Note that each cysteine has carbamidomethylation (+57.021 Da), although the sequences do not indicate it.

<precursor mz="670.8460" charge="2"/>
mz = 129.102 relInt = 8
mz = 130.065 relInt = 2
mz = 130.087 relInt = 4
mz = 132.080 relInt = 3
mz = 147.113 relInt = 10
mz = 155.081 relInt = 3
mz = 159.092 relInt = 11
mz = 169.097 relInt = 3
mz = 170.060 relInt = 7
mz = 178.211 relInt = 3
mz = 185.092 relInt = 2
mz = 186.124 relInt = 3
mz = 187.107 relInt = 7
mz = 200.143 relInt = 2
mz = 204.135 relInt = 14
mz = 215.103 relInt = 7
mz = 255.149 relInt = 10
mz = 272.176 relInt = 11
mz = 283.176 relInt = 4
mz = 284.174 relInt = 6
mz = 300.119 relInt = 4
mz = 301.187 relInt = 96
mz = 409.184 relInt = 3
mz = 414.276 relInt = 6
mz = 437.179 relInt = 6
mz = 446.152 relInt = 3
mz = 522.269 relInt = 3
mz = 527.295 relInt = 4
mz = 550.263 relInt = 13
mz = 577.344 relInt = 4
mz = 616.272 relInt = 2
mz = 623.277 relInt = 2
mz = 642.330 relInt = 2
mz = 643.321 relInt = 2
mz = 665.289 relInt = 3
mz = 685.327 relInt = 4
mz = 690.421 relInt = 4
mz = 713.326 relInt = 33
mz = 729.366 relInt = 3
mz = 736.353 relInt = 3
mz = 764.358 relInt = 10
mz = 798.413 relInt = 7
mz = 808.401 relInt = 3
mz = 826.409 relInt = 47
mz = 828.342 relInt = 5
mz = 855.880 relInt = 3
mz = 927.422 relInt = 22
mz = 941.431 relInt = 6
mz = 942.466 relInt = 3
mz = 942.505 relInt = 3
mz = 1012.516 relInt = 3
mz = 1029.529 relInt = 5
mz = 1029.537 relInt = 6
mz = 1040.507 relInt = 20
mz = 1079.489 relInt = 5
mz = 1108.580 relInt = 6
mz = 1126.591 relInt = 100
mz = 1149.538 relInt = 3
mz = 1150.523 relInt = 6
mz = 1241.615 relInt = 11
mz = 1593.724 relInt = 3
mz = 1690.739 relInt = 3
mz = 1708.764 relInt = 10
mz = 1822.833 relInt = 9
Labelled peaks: 129.102 is y1-H2O | 130.087 is y1-NH3 | 147.113 is y1 | 155.081 is PG internal | 185.092 is PS internal | 186.124 is y2-H2O | 187.107 is a2 | 204.135 is y2 | 215.103 is b2 | 283.176 is y3-H2O | 300.119 is DPS internal | 301.187 is y3 | 414.276 is y4 | 437.179 is PSDH internal | 527.295 is HLYI internal | 550.263 is PSDHL internal | 690.421 is y6 | 713.326 is PSDHLY internal | 764.358 is b7 | 927.422 is b8 | 942.505 is y8 | 1012.516 is y9-NH3 | 1029.537 is y9 | 1040.507 is b9 | 1108.580 is y10-H2O | 1126.591 is y10 | 1241.615 is y11
Likeliest peptide: VDPSDHLYIPGK
P(correct): 99%
Mods: none
Formula: C61H93N15O19
Error: +0.2 ppm
Explained intensity: 66%
Cleavages seen: 10 of 11
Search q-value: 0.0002
From protein: Uncharacterized protein LOC113499528 isoform X1 (LOC113499528, A0A7E5W6H9)
Protein positions: 238-249
Observed mass: 1339.677 Da

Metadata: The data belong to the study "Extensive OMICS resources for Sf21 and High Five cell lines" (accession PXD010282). Species in the dataset: Spodoptera frugiperda and Trichoplusia ni. Sample conditions: strain: High Five; material: cells; extract: tryptic peptides, high pH reversed-phase prefractionated; method: MaxQuant Andromeda peak list, HCD FTMS. Enzyme: trypsin. Processing: isotope clusters collapsed and converted to charge 1; other peaks left as measured.